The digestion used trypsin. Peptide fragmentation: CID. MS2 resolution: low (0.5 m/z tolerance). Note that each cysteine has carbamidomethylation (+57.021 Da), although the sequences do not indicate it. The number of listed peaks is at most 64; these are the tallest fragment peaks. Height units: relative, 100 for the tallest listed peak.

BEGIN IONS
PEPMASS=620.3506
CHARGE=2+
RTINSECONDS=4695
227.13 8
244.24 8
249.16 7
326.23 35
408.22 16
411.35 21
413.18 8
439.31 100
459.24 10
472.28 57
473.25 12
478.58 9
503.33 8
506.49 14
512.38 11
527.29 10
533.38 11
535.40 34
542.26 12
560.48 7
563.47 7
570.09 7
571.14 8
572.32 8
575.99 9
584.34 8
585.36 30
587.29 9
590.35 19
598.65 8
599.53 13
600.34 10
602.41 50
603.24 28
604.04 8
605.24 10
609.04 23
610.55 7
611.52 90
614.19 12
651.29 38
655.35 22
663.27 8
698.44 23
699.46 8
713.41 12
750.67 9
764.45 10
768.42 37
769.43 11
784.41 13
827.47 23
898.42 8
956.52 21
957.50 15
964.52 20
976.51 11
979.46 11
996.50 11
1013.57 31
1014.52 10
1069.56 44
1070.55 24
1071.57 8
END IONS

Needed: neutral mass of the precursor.
1238.687 Da, found by subtracting 1.00728 from the m/z and multiplying the difference by 2.

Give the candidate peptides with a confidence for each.
LDLNALNELPK
Probability: 0.99

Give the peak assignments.
- b4-NH3+, 439.31
- p-H2O++, 611.52
- y9++, 506.49
- y7+, 784.41
- y6+, 713.41
- b9+, 996.50
- b9-NH3+, 979.46
- b5+, 527.29
- y2-NH3+, 227.13
- y2+, 244.24
- y8+, 898.42

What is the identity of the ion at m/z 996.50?
At m/z 996.50: b9+, corresponding to the first 9 residues (LDLNALNEL), charge 1+.